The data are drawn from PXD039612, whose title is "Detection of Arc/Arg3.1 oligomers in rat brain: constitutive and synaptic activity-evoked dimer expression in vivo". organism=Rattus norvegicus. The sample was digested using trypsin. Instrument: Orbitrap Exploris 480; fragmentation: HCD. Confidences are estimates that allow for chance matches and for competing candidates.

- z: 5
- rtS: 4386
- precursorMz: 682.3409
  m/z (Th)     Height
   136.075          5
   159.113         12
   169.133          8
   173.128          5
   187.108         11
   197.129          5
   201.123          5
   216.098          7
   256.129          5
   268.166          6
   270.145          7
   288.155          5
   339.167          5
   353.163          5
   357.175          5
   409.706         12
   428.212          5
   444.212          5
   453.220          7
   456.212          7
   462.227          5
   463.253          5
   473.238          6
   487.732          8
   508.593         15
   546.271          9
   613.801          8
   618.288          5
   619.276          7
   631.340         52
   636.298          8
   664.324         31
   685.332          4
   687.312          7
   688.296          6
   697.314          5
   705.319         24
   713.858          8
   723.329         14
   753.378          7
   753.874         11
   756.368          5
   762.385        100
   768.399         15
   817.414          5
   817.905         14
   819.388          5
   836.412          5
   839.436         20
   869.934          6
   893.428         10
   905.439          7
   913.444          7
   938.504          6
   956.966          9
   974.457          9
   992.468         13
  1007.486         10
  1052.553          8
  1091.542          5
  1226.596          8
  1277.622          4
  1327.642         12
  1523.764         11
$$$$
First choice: QSSGLYSLSSVVSVTSSSQPVTC(+71.04)NVAHPATNTK (0.90)
Mods: propionamide on C23
Formula: C143H235N41O53S
Monoisotopic mass: 3406.6675 Da
Share of listed intensity explained: 82%
Backbone bonds with an ion: 19 of 32
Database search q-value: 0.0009
Residues the ladder does not order: Q1-S2, S3-L5, S9-V14, S18-Q19, P28-A29, T30-K33
Explained peaks: imm Y (136.08) | SV-CO internal (159.11) | PV-CO internal (169.13) | SL-CO internal (173.13) | SV internal (187.11) | PV internal (197.13) | SL internal (201.12) | b2 (216.10) | PAT internal (270.15) | SLS internal (288.16) | b5-NH3 (456.21) | y4 (463.25) | b5 (473.24) | y14+++ (508.59) | y11++ (613.80) | b6-H2O (618.29) | b6-NH3 (619.28) | y6 (631.34) | b6 (636.30) | y12++ (664.32) | PVTC(+71.04)NV internal (685.33) | b7-H2O (705.32) | y13++ (713.86) | b7 (723.33) | y14-H2O++ (753.38) | y14-NH3++ (753.87) | y14++ (762.39) | y7 (768.40) | y15-H2O++ (817.41) | y15-NH3++ (817.91) | b8-NH3 (819.39) | b8 (836.41) | y8 (839.44) | y16++ (869.93) | b9-H2O (905.44) | y17++ (913.44) | y9 (938.50) | y18++ (956.97) | b10-H2O (992.47) | y19++ (1007.49) | y10 (1052.55) | b11-H2O (1091.54) | y11 (1226.60) | y12 (1327.64) | y14 (1523.76)